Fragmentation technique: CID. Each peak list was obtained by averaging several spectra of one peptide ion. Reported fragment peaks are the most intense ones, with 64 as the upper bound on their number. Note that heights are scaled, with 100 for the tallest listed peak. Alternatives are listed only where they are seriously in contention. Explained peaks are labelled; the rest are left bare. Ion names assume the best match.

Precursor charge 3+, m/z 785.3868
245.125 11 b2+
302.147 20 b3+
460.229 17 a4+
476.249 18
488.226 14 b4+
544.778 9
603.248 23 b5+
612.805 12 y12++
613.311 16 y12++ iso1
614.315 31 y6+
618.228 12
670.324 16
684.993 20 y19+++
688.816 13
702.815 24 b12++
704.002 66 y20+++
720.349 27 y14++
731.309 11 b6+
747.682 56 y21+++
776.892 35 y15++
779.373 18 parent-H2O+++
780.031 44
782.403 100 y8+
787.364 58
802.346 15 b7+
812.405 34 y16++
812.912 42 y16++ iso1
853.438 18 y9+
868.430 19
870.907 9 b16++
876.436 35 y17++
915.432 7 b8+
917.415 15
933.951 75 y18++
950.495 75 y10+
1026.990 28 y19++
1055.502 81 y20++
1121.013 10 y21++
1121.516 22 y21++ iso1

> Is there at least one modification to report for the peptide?
Negative.

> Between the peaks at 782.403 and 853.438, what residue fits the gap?
A residue mass of 71.037, that of alanine (A), matches the observed gap of 71.035.

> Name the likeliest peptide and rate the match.
IMGWDQALTNHHPAPAPPASSR - 99%